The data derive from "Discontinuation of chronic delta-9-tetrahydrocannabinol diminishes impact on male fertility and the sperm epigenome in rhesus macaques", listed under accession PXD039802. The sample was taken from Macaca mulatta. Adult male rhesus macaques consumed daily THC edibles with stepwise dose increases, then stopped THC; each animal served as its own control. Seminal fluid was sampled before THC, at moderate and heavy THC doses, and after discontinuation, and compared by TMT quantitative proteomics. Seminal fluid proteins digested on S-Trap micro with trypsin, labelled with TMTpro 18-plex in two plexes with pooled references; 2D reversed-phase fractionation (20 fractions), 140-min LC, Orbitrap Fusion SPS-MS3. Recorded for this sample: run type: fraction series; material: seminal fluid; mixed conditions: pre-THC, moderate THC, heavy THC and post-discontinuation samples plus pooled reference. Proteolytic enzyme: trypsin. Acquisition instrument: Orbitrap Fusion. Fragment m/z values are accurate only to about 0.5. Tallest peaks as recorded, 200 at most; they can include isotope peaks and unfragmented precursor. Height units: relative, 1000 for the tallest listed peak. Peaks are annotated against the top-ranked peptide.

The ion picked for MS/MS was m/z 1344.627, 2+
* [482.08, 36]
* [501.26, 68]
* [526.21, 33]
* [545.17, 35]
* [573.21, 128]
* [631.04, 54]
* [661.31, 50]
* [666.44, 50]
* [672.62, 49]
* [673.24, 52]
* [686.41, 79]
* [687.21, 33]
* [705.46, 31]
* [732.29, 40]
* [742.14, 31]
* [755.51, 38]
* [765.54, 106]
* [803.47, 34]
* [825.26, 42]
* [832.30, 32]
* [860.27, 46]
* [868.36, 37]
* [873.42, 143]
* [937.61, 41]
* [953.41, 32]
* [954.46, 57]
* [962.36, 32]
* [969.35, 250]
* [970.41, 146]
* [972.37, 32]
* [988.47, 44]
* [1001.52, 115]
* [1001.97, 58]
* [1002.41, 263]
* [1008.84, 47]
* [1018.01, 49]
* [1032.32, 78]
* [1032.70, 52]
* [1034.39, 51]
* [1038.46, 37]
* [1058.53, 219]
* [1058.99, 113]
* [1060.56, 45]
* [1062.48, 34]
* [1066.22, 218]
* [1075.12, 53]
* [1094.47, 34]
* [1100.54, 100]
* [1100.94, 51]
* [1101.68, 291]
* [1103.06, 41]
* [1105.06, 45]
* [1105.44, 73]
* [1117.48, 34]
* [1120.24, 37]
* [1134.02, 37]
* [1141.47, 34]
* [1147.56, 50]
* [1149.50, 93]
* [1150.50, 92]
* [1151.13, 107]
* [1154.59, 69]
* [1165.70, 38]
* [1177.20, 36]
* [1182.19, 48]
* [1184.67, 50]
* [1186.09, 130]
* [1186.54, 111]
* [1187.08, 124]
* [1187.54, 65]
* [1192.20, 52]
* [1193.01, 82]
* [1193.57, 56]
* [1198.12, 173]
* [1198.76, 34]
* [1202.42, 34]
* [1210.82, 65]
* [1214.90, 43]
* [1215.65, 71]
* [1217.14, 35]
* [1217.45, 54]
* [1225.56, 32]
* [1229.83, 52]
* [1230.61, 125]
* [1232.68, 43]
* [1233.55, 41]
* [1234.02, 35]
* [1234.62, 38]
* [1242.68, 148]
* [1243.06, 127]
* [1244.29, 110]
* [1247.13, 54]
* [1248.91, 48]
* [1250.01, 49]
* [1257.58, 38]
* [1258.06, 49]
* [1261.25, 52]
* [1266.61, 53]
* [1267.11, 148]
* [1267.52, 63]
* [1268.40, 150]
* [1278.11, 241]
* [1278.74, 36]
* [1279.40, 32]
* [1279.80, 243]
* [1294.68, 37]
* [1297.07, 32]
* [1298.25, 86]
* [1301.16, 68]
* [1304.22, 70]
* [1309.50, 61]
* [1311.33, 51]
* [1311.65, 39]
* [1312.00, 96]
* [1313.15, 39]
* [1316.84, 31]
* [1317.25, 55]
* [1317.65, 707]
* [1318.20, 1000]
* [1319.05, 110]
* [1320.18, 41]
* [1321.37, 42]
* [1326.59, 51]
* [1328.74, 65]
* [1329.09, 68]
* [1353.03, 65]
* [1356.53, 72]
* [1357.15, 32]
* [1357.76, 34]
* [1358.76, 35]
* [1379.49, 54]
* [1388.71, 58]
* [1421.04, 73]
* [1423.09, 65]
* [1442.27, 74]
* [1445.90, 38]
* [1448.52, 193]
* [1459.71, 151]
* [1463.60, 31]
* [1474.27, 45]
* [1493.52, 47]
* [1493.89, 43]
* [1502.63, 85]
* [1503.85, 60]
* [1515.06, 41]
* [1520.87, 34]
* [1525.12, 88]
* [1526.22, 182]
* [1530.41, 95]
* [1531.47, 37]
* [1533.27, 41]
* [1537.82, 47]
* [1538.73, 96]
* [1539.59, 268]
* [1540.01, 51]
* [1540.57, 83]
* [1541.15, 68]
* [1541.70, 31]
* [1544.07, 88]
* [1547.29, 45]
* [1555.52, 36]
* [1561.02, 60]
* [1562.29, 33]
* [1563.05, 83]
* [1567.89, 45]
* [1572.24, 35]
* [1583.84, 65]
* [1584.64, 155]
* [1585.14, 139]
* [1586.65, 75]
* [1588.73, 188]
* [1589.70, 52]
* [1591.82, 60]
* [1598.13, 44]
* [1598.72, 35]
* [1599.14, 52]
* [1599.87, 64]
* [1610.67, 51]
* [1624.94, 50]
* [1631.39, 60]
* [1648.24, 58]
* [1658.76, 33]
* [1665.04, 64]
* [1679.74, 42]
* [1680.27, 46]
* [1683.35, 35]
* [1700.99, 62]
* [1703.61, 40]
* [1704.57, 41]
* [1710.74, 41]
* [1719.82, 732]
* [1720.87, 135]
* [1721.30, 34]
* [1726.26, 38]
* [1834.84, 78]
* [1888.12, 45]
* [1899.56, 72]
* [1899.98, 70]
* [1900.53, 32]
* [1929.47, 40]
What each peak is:
573.21 → y6
686.41 → y7
969.35 → y10
1100.54 → y11
1149.50 → y21(2+)
873.42 → b5
1002.41 → b6
1101.68 → b7
1230.61 → b8
1459.71 → b10
1588.73 → b11
1719.82 → b12
1058.53 → b16(2+)
1242.68 → b20(2+)
1278.11 → b21(2+)
661.31 → a3
970.41 → y10+i
1589.70 → b11+i
1720.87 → b12+i
Best match: [TMTpro]-SHC[Carbamidomethyl]LAEVENDEMPADLPSLAAD
Chance of being right: 0.50
Competing matches: [TMTpro]-SHC[Carbamidomethyl]IAEVENDEMPADLPSLAAD [0.50]
The I/L forms fit the peaks equally well.
Measured neutral mass: 2687.239 Da